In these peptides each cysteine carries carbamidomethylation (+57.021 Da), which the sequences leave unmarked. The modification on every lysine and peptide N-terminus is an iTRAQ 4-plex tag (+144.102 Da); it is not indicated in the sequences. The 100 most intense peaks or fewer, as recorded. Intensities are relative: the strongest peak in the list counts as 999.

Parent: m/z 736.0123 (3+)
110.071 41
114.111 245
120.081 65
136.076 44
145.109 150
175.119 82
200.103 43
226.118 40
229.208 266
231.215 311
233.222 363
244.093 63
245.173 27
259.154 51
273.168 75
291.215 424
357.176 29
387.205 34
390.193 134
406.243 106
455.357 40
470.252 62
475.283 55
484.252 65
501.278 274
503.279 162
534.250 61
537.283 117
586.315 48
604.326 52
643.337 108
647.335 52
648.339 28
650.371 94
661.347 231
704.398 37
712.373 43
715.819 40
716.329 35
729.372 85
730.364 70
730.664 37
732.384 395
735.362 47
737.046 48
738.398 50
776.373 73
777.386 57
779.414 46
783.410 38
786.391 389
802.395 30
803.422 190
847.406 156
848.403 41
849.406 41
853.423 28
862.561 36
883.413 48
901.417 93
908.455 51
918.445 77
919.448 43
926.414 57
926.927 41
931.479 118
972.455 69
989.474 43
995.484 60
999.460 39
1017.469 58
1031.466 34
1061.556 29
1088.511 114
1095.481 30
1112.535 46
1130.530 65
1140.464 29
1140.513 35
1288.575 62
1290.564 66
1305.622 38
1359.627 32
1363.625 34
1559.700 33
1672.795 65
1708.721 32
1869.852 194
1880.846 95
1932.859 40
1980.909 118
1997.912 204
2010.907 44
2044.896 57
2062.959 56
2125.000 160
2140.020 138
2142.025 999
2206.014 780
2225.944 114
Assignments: 291.215 = y_1+ +K; 406.243 = y_2+ +D; 537.283 = y_3+ +M; 650.371 = y_4+ +L; 779.414 = y_5+ +E; 908.455 = y_6+ +E; 995.484 = y_7+ +S; 1288.575 = y_10+ +AE[+21.9819]A; 1359.627 = y_11+ +A; 715.819 = y_12++ +A; 1559.700 = y_13+ +E; 1672.795 = y_14+ +I; 273.168 = b_1+ +Q; 387.205 = b_2+ +N; 534.250 = b_3+ +M[+15.9949]; 647.335 = b_4+ +I; 776.373 = b_5+ +E; 847.406 = b_6+ +A; 918.445 = b_7+ +A; 989.474 = b_8+ +A; 1140.513 = b_9+ +E[+21.9819]; 712.373 = b_5-CH4SO+; 783.410 = b_6-CH4SO+; 901.417 = b_7-NH3+; 972.455 = b_8-NH3+; 1363.625 = b_12-CH4SO+; 245.173 = a_1+; 2206.014 = parent+; 145.109 = whole tag; 114.111 = reporter; 648.339 = b_4+ isotope; 848.403 = b_6+ isotope; 849.406 = b_6+ 2nd isotope; 919.448 = b_7+ isotope
Candidate: QNM[+15.9949]IEAAAEASEELMDK and a sodium ion in place of a proton (+21.982 Da), position not fixed by the fragments
Confidence: highly likely, 90%
Protein: Elongation factor G (fusA, Q5F5S3); Position in protein: 220-236; Species: Neisseria gonorrhoeae; Neutral mass: 2205.015 Da

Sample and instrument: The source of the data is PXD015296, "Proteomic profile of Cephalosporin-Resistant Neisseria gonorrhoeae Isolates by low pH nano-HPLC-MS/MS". Source organism: Neisseria gonorrhoeae. Conditions of this sample: material: cells; medium: GC agar; time: 20 h growth; extract: whole-cell lysate, tryptic peptides; itraq channels: reference strain ATCC 49226 (114) and three cephalosporin-resistant clinical isolates (115, 116, 117). Cleavage enzyme: trypsin. Mass spectrometer used: Q Exactive.